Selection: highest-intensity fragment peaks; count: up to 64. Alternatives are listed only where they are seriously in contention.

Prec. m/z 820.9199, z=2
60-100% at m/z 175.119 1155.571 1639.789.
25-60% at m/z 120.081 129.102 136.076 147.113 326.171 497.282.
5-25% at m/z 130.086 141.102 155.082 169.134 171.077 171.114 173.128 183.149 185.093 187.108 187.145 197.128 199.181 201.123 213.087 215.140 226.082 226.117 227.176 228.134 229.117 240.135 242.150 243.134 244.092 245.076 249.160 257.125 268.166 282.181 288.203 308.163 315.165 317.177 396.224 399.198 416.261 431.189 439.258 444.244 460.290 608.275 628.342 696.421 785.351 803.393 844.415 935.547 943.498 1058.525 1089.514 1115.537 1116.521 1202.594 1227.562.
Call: DPILLSGTHVMEGSGK
Probability: 90%
Alternative assignments: none found
Modified residues: none
Chemical formula: C70H117N19O24S
Monoisotopic mass: 1639.8240 Da
Mass error: +0.8 ppm
Explained intensity: 22%
Bond coverage: 7 of 15
Annotated peaks:
mz,ion
129.102,y(1)-18
130.086,y(1)-17
147.113,y(1)
185.093,a(2)
187.108,y(2)-17
213.087,b(2)
308.163,b(3)-18
326.171,b(3)
439.258,b(4)
608.275,y(6)
844.415,y(8)
1089.514,y(11)
1202.594,y(12)

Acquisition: Sample source (organism): Schistosoma mansoni. Experimental condition: material: male head; time: adult, 45 days after mouse infection; sex: male. The peptides come from proteins digested with trypsin.